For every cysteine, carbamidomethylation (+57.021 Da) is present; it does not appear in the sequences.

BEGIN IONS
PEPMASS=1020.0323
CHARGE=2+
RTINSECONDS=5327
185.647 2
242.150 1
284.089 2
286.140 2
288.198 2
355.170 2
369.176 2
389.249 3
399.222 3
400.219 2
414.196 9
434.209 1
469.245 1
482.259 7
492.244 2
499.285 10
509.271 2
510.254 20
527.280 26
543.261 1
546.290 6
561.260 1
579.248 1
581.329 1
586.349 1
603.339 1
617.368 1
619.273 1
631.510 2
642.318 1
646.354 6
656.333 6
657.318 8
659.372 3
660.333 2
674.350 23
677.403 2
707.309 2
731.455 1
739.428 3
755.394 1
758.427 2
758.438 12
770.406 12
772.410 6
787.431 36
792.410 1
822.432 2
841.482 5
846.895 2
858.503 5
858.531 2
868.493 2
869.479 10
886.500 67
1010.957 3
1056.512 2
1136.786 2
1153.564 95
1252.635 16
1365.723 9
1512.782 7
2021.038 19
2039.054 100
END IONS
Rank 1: QGDLIFLVPYTSCGVTIR (high)
Formula: C92H147N23O27S
Monoisotopic mass: 2038.0557 Da
Precursor error: -2.8 ppm
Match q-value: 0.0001
Order not shown by the fragments: Q1-L4, Y10-T11, S12-V15, I17-R18
Marked peaks: 288.198 -> y2, 389.249 -> y3, 792.410 -> y7, 1056.512 -> y9, 1153.564 -> y10, 1252.635 -> y11, 1365.723 -> y12, 1512.782 -> y13, 414.196 -> b4, 527.280 -> b5, 674.350 -> b6, 787.431 -> b7, 886.500 -> b8, 284.089 -> b3-17, 509.271 -> b5-18, 510.254 -> b5-17, 656.333 -> b6-18, 657.318 -> b6-17, 770.406 -> b7-17, 868.493 -> b8-18, 869.479 -> b8-17, 499.285 -> a5, 646.354 -> a6, 858.503 -> a8, 2039.054 -> p, 286.140 -> int(GDL), 399.222 -> int(GDLI)

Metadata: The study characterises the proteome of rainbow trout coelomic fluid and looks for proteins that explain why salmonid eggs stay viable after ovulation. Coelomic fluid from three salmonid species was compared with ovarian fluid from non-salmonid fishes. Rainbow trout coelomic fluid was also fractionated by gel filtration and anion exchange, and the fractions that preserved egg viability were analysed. enzyme=trypsin. Measurements were performed with timsTOF Pro as the instrument.